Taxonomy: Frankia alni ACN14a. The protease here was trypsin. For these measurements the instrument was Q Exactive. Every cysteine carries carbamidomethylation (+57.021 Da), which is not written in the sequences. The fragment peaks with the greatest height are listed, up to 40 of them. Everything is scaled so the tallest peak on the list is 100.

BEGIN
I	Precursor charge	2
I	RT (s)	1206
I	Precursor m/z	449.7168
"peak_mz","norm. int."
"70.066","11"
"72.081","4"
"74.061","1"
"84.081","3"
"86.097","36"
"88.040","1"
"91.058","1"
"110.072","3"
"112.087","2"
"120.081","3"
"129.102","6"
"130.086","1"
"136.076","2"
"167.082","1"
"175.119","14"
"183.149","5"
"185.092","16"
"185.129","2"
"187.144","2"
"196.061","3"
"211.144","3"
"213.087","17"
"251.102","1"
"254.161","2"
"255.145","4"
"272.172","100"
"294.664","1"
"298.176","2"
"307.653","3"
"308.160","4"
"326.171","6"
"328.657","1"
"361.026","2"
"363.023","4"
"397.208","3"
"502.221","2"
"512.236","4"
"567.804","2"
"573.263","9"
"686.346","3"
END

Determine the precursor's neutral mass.
The calculation (m/z − 1.00728) × 2 returns 897.419 Da.

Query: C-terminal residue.
Arginine, written R.

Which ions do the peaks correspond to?
70.066 imm(P) | 86.097 imm(L/I) | 88.040 a(1) | 112.087 imm(R-NH3) | 175.119 y(1) | 183.149 int PI-CO | 185.092 a(2) | 185.129 int IA | 211.144 int PI | 213.087 b(2) | 254.161 y(2)-H2O | 255.145 y(2)-NH3 | 272.172 y(2) | 298.176 a(3) | 308.160 b(3)-H2O | 326.171 b(3) | 397.208 b(4) | 502.221 y(4) | 512.236 b(5) | 573.263 y(5) | 686.346 y(6)

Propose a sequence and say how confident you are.
1. DPIADDPR - 99%

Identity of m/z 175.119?
That peak, m/z 175.119, is y(1): the last residue (R), charge 1+.

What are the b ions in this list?
b2, b3, b4 and b5.

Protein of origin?
FHA domain-containing protein (FRAAL6520, Q0RBP1), residues 365 to 372.